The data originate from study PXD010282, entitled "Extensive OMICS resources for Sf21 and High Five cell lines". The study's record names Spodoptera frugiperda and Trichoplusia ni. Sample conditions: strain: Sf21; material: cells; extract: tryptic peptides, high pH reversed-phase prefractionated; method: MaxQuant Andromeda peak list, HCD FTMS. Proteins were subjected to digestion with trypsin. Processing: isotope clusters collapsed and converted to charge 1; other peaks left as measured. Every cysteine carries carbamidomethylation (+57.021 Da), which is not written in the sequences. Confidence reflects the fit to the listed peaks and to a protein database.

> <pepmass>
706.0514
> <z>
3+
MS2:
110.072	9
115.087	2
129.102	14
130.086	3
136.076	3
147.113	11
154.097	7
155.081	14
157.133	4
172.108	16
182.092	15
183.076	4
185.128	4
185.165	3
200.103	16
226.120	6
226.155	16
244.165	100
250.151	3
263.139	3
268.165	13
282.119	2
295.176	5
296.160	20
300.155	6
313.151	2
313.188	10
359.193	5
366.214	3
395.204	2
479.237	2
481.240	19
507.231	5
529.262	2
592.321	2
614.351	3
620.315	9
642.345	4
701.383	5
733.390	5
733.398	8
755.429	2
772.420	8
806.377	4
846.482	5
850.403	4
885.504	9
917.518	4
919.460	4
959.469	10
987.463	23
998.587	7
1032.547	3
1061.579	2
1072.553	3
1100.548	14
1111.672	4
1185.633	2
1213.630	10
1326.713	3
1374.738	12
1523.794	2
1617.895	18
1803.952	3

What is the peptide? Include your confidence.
{"QAIADPQSGHLILASGVVDPK": "99%"}

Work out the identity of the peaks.
imm H 110.072 | y1-H2O+ 129.102 | y1-NH3+ 130.086 | y1+ 147.113 | internal-AI-CO 157.133 | a2+ 172.108 | b2-H2O+ 182.092 | b2-NH3+ 183.076 | internal-AI 185.128 | b2+ 200.103 | internal-PQ 226.120 | y2-H2O+ 226.155 | y2+ 244.165 | internal-SGH 282.119 | b3-H2O+ 295.176 | b3-NH3+ 296.160 | internal-IAD 300.155 | internal-PQS 313.151 | b3+ 313.188 | y3+ 359.193 | b4-H2O+ 366.214 | internal-SGHL 395.204 | b5-H2O+ 481.240 | internal-PQSGH 507.231 | y6+ 614.351 | internal-PQSGHL 620.315 | y7+ 701.383 | y8+ 772.420 | b9-H2O+ 850.403 | y9+ 885.504 | b10-H2O+ 987.463 | y10+ 998.587 | b11-H2O+ 1100.548 | y11+ 1111.672 | b12-H2O+ 1213.630 | b13-H2O+ 1326.713 | y16+ 1617.895 | y18+ 1803.952